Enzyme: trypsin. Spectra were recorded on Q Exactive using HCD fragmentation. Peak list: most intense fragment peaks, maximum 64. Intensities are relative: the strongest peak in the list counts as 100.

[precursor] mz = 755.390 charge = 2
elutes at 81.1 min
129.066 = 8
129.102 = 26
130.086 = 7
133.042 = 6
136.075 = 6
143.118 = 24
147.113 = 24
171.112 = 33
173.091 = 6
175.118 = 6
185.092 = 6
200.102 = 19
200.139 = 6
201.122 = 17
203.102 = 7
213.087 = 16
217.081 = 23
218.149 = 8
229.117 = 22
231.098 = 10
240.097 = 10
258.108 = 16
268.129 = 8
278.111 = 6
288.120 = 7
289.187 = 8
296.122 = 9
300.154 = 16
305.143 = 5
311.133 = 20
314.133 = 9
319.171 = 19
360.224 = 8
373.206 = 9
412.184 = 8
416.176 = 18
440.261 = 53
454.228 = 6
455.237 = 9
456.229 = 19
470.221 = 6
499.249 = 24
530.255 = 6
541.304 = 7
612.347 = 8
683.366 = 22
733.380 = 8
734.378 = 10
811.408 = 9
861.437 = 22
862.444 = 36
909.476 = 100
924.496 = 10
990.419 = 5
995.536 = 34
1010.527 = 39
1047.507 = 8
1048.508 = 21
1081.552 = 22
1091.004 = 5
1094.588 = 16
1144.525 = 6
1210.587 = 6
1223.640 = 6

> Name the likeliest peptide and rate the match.
SEAQVAIQNLHGSR
Assignment confidence: 99%

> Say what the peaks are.
175.118 y1, 217.081 b2, 288.120 b3, 319.171 y3, 416.176 b4, 456.229 y4, 811.408 y7, 924.496 y8, 995.536 y9, 1094.588 y10
Probable second peptide in the scan: AVEQATPEAATPPAR (2+), giving 171.112 b2, 300.154 b3, 440.261 y4, 499.249 b5, 541.304 y5, 612.347 y6, 909.476 y9, 1010.527 y10, 1081.552 y11